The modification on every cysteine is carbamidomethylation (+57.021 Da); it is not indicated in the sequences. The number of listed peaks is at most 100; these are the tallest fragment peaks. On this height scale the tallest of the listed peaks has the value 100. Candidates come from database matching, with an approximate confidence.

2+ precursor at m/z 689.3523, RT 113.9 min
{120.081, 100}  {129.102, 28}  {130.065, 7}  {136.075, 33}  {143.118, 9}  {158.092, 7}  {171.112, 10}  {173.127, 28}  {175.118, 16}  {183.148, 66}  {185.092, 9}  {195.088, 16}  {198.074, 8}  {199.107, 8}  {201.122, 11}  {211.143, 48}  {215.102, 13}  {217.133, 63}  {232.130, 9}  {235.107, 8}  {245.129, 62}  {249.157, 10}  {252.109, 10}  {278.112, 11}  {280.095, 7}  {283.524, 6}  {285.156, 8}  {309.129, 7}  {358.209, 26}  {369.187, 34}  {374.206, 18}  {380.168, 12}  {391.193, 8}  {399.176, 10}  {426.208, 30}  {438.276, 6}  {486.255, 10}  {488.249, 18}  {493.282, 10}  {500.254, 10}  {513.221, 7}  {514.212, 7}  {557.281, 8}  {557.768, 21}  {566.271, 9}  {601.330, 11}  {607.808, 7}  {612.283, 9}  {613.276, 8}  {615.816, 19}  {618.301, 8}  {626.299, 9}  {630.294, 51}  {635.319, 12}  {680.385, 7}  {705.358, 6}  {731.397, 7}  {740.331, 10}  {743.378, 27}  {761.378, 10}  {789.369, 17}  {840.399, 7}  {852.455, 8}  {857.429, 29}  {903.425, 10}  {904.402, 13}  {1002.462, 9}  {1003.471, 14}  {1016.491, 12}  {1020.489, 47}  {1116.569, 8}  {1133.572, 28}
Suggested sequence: FPLYNLGFGHNV
Match confidence: very strong
Formula: C67H92N16O16 | Theoretical neutral mass: 1376.6877 Da | Precursor mass error: +1.7 ppm | Matched intensity: 68% | Cleavages seen: 9 of 11 | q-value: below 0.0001 | Organism: Homo sapiens | Precursor neutral mass: 1376.690 Da
What each peak is: immonium F (120.08), immonium Y (136.08), internal LG-CO (143.12), internal LG (171.11), internal PL-CO (183.15), internal GH (195.09), internal PL (211.14), y2-NH3+ (215.10), a2+ (217.13), y2+ (232.13), b2+ (245.13), internal HN (252.11), internal YN (278.11), internal NLG (285.16), internal GHN (309.13), b3+ (358.21), y3+ (369.19), internal PLY (374.21), internal GFGH (399.18), y4+ (426.21), internal PLYN (488.25), internal PLYNL (601.33), y6-NH3+ (613.28), y11++ (615.82), b5-NH3+ (618.30), y6+ (630.29), b5+ (635.32), y7+ (743.38), y8-NH3+ (840.40), y8+ (857.43), y9-NH3+ (1003.47), y9+ (1020.49), y10+ (1133.57)

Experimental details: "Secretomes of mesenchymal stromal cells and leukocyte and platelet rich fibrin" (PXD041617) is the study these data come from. The analysed material came from Homo sapiens. The study compares the secreted proteome of human bone marrow mesenchymal stromal cells with that of leukocyte- and platelet-rich fibrin, an established growth-factor therapy, in the context of wound healing and regeneration. Conditioned media from three donors per group were analysed by label-free quantitative proteomics, with an additional pooled sample per group. Sample conditions: material: L-PRF conditioned medium; extract: conditioned medium, 3 kDa ultrafiltration. Protease: trypsin. The peptide ions were fragmented by HCD; the mass spectrometer was LTQ Orbitrap Elite.